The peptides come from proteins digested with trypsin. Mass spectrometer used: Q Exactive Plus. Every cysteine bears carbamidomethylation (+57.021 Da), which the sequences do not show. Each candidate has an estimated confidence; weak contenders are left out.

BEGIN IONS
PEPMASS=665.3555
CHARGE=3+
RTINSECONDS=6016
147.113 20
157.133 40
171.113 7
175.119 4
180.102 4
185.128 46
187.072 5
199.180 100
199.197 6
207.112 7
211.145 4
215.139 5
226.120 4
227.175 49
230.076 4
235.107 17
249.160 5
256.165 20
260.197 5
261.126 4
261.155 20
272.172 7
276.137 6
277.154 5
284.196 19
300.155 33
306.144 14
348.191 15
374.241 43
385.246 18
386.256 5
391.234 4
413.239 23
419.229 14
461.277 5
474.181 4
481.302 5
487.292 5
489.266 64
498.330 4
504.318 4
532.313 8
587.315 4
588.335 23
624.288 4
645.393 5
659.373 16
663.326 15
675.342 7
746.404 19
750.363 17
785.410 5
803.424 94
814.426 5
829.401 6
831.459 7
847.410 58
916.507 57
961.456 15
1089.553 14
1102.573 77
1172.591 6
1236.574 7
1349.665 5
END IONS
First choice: LAAYLLLM[+15.9949]KNPSSSDINK
Confidence: high, 90%
Mods: oxidation on M8 | Elemental formula: C88H148N22O28S | Error: -5.4 ppm | Explained intensity: 42% | Bond coverage: 15 of 17 | Precursor neutral mass: 1993.045 Da
Peak annotations:
* 489.266 = y4
* 847.410 = y8
* 185.128 = b2
* 374.241 = y3
* 157.133 = a2
* 256.165 = b3
* 147.113 = y1
* 261.155 = y2
* 750.363 = y7
* 348.191 = internal AYL
* 663.326 = y6
* 961.456 = y9
* 419.229 = b4
* 306.144 = internal AAY
* 1089.553 = y10
* 532.313 = b5
* 675.342 = y12^2+
* 1236.574 = y11
* 829.401 = y8-18
* 1172.591 = y11-64
* 461.277 = internal AYLL
* 645.393 = b6
* 487.292 = internal LLLM[+15.9949]
* 1349.665 = y12
* 504.318 = a5
* 391.234 = a4
* 474.181 = internal PSSSD